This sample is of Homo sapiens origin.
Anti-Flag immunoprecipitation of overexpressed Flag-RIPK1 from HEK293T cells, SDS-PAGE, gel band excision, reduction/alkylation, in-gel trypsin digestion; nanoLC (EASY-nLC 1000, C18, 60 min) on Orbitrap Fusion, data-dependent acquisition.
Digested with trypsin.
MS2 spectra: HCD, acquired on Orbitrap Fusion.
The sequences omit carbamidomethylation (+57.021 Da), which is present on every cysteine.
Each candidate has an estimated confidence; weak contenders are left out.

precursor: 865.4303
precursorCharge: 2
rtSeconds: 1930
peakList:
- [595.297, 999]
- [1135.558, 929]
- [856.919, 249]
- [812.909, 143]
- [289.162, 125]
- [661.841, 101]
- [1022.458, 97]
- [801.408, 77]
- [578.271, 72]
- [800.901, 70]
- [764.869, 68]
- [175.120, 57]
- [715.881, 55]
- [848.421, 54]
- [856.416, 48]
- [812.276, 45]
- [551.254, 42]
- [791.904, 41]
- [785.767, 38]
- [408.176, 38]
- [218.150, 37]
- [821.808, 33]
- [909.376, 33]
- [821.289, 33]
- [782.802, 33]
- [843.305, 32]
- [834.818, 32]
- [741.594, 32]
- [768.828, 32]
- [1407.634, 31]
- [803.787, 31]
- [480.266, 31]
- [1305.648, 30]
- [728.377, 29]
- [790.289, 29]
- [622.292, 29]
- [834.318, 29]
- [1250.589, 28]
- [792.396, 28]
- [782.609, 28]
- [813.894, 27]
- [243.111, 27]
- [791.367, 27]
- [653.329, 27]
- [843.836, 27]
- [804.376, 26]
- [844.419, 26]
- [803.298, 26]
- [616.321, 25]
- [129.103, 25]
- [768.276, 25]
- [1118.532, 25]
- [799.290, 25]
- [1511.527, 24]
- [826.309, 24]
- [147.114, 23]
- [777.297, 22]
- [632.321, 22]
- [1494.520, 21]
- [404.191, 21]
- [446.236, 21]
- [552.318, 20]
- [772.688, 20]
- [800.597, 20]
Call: RVSHDPFAQQRPYE 75%
Measured neutral mass: 1728.846 Da
Identified fragments: 408.176 -> y3; 1135.558 -> y9; 1250.589 -> y10; 480.266 -> b4; 595.297 -> b5; 661.841 -> b11++; 791.904 -> b13++; 1118.532 -> y9-NH3; 578.271 -> b5-NH3; 1305.648 -> b11-NH3; 653.329 -> b11-NH3++; 856.416 -> precursor-H2O++; 856.919 -> precursor-NH3++